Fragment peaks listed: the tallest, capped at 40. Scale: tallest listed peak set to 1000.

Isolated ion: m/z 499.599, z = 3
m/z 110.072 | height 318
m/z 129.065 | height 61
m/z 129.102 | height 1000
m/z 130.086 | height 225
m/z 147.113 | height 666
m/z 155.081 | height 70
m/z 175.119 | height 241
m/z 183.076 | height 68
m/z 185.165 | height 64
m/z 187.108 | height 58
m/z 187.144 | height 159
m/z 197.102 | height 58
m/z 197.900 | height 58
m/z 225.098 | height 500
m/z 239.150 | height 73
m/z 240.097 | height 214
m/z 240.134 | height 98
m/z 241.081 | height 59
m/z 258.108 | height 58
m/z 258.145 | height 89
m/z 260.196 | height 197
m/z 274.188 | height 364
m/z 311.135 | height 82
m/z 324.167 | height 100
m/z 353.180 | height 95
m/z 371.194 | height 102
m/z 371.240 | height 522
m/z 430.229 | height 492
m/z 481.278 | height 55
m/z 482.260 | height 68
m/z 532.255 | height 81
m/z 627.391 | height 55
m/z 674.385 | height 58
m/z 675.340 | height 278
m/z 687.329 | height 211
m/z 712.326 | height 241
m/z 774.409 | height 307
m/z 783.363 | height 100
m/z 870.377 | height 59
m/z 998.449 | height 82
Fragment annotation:
- 175.119: y1
- 183.076: b2-H2O
- 274.188: y2
- 371.240: y3
- 627.391: y5
- 712.326: b6
- 783.363: b7
- 998.449: b9
Call: AEREPEASQKPVR (prob. 0.99)
Formula: C62H105N21O22; Theoretical neutral mass: 1495.7743 Da; Explained intensity: 22%; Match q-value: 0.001; Protein: Protein 4.1 (Epb41, P48193); Taxon: Mus musculus; Measured neutral mass: 1495.775 Da

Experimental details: Source species: Mus musculus. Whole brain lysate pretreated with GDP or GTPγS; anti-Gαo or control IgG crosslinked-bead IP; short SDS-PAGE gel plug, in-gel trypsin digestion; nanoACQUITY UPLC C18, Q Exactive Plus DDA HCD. The sample: material: whole brain lysate immunoprecipitate; treatment: control IgG IP; extract: gel plug in-gel tryptic digest. enzyme=trypsin. MS2 spectra: HCD, acquired on Q Exactive Plus.